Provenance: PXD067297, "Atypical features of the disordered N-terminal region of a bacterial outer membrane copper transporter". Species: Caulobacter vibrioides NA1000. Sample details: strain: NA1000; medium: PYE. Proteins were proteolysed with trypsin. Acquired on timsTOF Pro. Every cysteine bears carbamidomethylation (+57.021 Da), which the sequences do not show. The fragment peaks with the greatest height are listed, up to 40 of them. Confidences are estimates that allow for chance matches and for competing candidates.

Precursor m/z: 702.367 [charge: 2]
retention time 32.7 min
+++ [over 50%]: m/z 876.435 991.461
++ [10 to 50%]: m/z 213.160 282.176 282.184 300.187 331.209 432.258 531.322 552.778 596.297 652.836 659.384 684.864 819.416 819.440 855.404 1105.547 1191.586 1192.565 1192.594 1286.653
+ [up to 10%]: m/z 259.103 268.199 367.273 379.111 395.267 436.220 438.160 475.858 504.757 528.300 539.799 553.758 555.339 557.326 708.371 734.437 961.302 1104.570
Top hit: VLSLDGCQVTGVR
Est. probability: 99%
Chemical formula: C58H102N18O20S | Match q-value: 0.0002 | Source protein: Large ribosomal subunit protein uL3 (rplC, Q9A8V3) | Taxon: Caulobacter vibrioides
Identified fragments: 876.435 y8 | 991.461 y9 | 331.209 y3 | 659.384 y6 | 432.258 y4 | 1192.594 y11 iso1 | 1286.653 y12-18 | 531.322 y5 | 819.416 y7 | 1191.586 y11 | 596.297 y11^2 | 652.836 y12^2 | 552.778 y10^2 | 282.184 b3-18 | 213.160 b2 | 855.404 b8-18 | 528.300 b5 | 395.267 b4-18